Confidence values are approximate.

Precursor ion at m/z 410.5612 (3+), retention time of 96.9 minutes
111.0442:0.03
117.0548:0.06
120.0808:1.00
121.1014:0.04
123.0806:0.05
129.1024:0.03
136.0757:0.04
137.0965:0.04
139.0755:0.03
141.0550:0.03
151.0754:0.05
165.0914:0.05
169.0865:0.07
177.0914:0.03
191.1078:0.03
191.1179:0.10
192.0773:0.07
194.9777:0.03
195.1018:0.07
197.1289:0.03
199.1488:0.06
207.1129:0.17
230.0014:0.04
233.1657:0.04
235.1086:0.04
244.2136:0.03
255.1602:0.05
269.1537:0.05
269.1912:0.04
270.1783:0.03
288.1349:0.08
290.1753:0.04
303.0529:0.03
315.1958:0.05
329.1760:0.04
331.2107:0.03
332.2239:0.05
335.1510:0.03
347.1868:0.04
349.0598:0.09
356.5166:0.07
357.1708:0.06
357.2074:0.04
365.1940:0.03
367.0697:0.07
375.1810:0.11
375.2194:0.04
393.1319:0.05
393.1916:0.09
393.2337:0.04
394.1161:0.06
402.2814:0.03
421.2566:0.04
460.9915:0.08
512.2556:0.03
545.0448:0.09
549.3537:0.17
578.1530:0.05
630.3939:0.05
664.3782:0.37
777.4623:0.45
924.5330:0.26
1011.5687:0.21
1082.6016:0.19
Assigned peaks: 120.08 imm. F, 777.46 y6, 664.38 y5, 924.53 y7, 1011.57 y8, 1082.60 y9, 549.35 y4, 207.11 int. SF-CO, 191.12 a2, 288.13 b3-H2O, 421.26 y3, 235.11 int. SF
What it could be: {"FASFIDKVRF": "99%"}
Calculated mass: 1228.6604 Da
Mass error: +1.1 ppm
Matched intensity: 55%
Cleavages seen: 7 of 9
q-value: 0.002
Observed mass: 1228.662 Da
Order taken from the database: V8-F10

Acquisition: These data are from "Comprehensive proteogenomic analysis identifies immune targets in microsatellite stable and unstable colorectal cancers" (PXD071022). organism=Homo sapiens. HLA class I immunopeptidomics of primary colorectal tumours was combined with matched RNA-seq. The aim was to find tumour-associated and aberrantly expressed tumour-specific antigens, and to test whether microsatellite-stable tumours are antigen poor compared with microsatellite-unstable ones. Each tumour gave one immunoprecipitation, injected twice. Proteolytic digestion was not part of the sample preparation. The instrument was Orbitrap Ascend.